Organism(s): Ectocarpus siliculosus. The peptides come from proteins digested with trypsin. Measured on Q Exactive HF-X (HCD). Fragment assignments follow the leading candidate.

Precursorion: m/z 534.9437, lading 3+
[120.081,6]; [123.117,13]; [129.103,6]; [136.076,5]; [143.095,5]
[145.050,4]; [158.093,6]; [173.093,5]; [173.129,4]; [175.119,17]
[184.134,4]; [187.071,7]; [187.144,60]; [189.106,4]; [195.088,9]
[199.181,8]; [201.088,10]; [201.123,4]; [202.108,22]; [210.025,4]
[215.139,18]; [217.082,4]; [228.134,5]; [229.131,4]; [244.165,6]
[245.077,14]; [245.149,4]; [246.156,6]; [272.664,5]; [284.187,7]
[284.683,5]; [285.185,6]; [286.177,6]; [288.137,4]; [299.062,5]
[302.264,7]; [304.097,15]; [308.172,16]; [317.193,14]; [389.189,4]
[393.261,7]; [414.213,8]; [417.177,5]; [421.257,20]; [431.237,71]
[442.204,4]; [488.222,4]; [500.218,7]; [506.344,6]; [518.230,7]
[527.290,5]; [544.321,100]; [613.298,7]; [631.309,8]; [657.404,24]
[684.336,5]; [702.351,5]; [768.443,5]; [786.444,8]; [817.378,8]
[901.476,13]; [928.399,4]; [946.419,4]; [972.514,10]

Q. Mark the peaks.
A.
- y1, 175.119
- y2, 246.156
- y3, 317.193
- y4, 431.237
- y5, 544.321
- y5^2+, 272.664
- y6, 657.404
- y7, 786.444
- y8, 901.476
- y9, 972.514
- b2, 215.139
- b3, 286.177
- b5, 518.230
- b6, 631.309
- b7, 702.351
- b8, 817.378
- b9, 946.419
- y1-NH3, 158.093
- y2-NH3, 229.131
- y4-NH3, 414.213
- y5-NH3, 527.290
- y7-H2O, 768.443
- b5-H2O, 500.218
- b6-H2O, 613.298
- b7-H2O, 684.336
- a2, 187.144
- int(AE-CO), 173.093
- int(AD), 187.071
- int(AE), 201.088
- int(DE-CO), 217.082
- int(IN), 228.134
- int(DE), 245.077
- int(CLA), 288.137
- int(AEC), 304.097

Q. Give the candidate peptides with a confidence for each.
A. TIAECLADEIINAAR, probability 0.99

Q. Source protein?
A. Small ribosomal subunit protein uS7 domain-containing protein (Esi_0046_0090, D7G1X8), residues 197 to 211.